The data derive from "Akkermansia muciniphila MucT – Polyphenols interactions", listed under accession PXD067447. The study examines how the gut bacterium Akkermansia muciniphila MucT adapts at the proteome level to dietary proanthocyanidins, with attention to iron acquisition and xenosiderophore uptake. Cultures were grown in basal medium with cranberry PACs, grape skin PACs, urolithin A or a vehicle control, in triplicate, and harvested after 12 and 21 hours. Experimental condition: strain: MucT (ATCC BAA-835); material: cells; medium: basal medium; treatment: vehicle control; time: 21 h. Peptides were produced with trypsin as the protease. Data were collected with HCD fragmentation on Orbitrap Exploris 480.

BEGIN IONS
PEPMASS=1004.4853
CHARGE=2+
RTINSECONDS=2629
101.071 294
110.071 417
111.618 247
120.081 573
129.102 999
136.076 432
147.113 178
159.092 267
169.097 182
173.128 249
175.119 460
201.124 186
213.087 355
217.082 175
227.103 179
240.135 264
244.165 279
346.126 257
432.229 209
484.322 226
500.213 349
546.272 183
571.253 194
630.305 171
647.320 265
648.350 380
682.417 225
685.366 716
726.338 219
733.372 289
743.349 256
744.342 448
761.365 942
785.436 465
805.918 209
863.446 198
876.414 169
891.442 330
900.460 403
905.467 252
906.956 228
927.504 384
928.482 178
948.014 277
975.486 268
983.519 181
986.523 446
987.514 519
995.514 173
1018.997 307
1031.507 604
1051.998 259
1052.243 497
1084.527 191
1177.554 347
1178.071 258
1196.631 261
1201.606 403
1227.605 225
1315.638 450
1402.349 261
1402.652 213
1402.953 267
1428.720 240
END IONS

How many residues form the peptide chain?
The peptide has 18 residues.

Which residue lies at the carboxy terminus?
R, arginine.

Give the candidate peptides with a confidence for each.
  SFSEELNGLMDCPTPLVR [0.99]

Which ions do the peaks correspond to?
175.119 = y1 +R, 484.322 = y4 +PLV, 682.417 = y6 +PT, 785.436 = y7 +C, 900.460 = y8 +D, 1031.507 = y9 +M, 1201.606 = y11 +GL, 1315.638 = y12 +N, 1428.720 = y13 +L, 120.081 = F immonium

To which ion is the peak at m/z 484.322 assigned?
m/z 484.322: y4, the last 4 residues (PLVR), charge 1+.